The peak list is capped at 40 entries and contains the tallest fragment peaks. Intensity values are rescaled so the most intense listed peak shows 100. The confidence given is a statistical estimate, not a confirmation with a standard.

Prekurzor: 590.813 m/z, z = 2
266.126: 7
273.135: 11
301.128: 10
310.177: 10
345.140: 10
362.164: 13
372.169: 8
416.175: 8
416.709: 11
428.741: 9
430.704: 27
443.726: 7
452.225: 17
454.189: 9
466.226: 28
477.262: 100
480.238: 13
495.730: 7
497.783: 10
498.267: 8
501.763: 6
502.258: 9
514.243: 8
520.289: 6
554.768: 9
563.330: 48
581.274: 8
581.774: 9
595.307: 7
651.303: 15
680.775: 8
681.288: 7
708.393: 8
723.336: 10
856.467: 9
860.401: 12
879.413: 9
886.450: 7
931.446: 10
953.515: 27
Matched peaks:
310.177 → y2
708.393 → y6
497.783 → y9²⁺
345.140 → b4
Candidate peptides: {"ADSAKGDIIYK": "90%"}
PTMs: none
Chemical formula: C52H85N13O18
Species: Myxococcus xanthus
Measured neutral mass: 1179.611 Da

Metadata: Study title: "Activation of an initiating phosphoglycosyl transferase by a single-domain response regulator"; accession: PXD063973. The sample is from Myxococcus xanthus DK 1622. Recorded for this sample: strain: DK1622 background; material: cells. The peptides result from digestion with trypsin. Measured on Orbitrap Exploris 480 (HCD).